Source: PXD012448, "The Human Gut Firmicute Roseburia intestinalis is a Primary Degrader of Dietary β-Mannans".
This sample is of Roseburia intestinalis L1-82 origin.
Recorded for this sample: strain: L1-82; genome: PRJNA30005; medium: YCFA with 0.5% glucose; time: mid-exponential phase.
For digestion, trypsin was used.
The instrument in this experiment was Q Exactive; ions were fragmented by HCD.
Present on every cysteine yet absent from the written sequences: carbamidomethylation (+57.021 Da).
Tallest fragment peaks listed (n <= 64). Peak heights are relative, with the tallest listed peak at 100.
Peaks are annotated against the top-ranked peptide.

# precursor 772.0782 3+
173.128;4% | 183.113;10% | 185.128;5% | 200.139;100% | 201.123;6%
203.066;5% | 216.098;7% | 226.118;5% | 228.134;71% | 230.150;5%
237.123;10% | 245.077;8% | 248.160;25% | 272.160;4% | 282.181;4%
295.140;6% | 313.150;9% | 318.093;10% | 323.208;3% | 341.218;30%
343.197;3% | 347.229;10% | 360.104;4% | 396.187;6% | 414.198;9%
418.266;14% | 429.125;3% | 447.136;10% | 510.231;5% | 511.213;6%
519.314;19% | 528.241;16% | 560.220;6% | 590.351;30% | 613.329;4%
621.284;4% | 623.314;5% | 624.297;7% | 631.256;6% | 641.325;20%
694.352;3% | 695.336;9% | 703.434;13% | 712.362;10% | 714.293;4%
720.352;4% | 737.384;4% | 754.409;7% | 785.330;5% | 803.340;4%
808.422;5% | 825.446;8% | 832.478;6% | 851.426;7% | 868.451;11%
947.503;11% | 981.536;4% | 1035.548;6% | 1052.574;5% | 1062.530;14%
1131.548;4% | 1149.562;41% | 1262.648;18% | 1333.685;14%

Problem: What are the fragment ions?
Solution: 248.160 = y2, 347.229 = y3, 418.266 = y4, 519.314 = y5, 590.351 = y6, 703.434 = y7, 832.478 = y8, 947.503 = y9, 1062.530 = y10, 1149.562 = y11, 1262.648 = y12, 1333.685 = y13, 228.134 = b2, 341.218 = b3, 754.409 = b7, 868.451 = b8, 981.536 = b9, 1052.574 = b10, 230.150 = y2-H2O, 201.123 = y4-NH3(2+), 1131.548 = y11-H2O, 623.314 = y12-NH3(2+), 323.208 = b3-H2O, 737.384 = b7-NH3, 851.426 = b8-NH3, 1035.548 = b10-NH3, 200.139 = a2, 185.128 = IA internal, 203.066 = SD internal, 216.098 = TN internal, 245.077 = DE internal, 272.160 = AIS internal, 295.140 = PTN-H2O internal, 313.150 = PTN internal, 318.093 = SDD internal, 343.197 = ATAV internal, 360.104 = DDE internal, 414.198 = PTNT internal, 447.136 = SDDE internal, 528.241 = PTNTN internal, 641.325 = PTNTNI internal

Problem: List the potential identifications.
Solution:
1. NILPTNTNIAISDDEIATAVTK [99%]

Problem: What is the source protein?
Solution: Maltose/maltodextrin-binding protein (malX, A0AAQ2UA10), residues 368 to 389; it is shared, with other genes numbering 1.

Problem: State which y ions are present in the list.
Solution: y2, y3, y4, y5, y6, y7, y8, y9, y10, y11, y12 and y13.

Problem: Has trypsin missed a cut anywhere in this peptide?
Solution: No, none.

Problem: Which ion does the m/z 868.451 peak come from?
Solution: The ion b8 gives the peak at m/z 868.451; it corresponds to the first 8 residues (NILPTNTN), charge 1+.